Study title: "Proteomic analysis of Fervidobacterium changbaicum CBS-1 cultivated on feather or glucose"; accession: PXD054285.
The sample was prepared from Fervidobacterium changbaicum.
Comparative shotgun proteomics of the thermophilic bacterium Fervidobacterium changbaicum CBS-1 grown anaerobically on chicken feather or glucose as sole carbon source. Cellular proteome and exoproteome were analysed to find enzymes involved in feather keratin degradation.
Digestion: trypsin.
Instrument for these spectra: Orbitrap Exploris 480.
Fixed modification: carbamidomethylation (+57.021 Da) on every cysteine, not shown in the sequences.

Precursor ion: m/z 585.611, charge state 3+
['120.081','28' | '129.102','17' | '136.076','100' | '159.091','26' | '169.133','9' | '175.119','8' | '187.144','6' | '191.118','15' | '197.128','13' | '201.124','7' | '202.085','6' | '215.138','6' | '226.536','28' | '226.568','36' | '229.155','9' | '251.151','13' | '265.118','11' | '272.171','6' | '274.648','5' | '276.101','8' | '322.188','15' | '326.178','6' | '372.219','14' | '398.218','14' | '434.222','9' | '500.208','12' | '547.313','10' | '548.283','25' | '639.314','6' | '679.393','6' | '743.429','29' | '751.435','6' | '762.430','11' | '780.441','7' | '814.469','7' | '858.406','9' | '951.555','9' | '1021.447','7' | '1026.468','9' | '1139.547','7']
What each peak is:
- y1, 175.12
- y2, 322.19
- y4, 548.28
- y4++, 274.65
- y7, 1026.47
- y8, 1139.55
- b7, 858.41
- b8, 1021.45
- a2, 265.12
- int HL, 251.15
- F immonium, 120.08
- Y immonium, 136.08
- W immonium, 159.09
ID: YESVHLEYWPEFR [99%]
Chemical formula: C84H111N19O23
Explained intensity: 46%
Bonds covered: 7 of 12
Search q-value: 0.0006
Protein match: Isoleucine--tRNA ligase (ileS, A0ABX5QSI5)
Location: 770-782
Precursor neutral mass: 1753.811 Da